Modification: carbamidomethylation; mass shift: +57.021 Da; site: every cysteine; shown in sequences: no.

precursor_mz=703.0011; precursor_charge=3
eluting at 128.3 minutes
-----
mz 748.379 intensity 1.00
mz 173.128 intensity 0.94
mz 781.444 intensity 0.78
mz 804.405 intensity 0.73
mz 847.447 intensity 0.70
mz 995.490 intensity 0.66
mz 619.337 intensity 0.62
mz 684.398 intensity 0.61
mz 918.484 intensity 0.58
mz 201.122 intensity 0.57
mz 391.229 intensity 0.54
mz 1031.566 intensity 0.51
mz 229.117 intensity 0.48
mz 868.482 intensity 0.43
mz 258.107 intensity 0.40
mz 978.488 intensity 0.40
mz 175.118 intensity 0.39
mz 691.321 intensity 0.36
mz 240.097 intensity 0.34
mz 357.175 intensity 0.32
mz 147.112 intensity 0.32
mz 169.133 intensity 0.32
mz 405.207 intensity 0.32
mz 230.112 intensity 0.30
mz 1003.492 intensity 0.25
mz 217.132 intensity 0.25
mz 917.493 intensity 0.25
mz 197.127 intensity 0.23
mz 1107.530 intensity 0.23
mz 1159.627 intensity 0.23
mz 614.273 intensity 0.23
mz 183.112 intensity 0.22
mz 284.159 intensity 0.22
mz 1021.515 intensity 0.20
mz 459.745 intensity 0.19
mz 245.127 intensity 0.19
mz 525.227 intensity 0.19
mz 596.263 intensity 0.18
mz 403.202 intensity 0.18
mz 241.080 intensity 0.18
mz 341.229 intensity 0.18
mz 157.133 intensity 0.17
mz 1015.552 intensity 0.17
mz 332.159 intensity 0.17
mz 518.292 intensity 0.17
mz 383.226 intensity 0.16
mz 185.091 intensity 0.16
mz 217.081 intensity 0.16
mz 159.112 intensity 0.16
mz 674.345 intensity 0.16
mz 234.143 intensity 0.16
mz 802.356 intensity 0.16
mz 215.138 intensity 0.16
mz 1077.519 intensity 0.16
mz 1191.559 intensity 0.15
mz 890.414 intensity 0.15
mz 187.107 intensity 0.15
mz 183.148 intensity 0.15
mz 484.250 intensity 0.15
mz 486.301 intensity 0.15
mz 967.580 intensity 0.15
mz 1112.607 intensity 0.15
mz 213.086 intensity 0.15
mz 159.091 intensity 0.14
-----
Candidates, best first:
* EQVDAALGSEEMVETLTER - very high
PTMs: none
Monoisotopic mass: 2105.9787 Da
Error: +1.3 ppm
Intensity explained: 30%
Backbone bonds with an ion: 11 of 18
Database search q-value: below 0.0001
Precursor neutral mass: 2105.981 Da
Order not shown by the fragments: E1-Q2, D4-A6, L7-E10, T17-E18
Explained peaks: 748.379 -> y6, 847.447 -> y7, 619.337 -> y5, 258.107 -> b2, 978.488 -> y8, 175.118 -> y1, 240.097 -> b2-H2O, 357.175 -> b3, 405.207 -> y3, 230.112 -> a2, 1107.530 -> y9, 614.273 -> b6, 525.227 -> b5-H2O, 596.263 -> b6-H2O, 241.080 -> b2-NH3, 518.292 -> y4

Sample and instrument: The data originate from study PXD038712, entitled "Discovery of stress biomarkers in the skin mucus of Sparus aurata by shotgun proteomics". organism=Sparus aurata. Experimental condition: material: skin mucus; treatment: hypoxia. The protein sample was treated with trypsin for digestion. Spectrometer: Q Exactive.